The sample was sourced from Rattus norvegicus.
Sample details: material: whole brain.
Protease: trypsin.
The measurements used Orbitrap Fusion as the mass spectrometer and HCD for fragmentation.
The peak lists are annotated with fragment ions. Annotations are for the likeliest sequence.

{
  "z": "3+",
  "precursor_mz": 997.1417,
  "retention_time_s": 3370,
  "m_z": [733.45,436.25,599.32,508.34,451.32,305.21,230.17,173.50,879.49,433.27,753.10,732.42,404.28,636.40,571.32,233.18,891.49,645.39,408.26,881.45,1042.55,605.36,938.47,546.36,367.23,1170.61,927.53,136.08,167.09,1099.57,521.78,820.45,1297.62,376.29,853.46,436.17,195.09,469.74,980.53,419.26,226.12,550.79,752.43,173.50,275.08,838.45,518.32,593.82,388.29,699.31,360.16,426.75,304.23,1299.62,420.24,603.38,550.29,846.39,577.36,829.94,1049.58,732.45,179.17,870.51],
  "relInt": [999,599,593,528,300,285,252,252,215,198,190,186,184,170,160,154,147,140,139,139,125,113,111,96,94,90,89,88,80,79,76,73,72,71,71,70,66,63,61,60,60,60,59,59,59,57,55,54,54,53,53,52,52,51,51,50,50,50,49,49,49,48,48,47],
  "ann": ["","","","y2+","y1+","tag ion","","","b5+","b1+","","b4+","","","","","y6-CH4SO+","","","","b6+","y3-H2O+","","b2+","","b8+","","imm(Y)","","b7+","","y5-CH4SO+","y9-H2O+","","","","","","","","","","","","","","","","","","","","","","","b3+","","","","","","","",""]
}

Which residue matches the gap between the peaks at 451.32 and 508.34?
The residue mass of glycine (G) is 57.02, which matches the gap of 57.02.

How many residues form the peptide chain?
21 residues in total.

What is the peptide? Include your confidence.
#1 [+304.2071]-QIGEFYGATEC[+57.0215]NC[+57.0215]SIANM[+15.9949]DGK[+304.2071], high, 95%
Likely also present: [+304.2071]-MYPGQGPFDTC[+57.0215]EDC[+57.0215]VGHPQGK[+304.2071] [z=3] - b2+ 599.32, y3+ 636.40, y4+ 733.45, y5+ 870.51, b5+ 881.45, y6+ 927.53, b6+ 938.47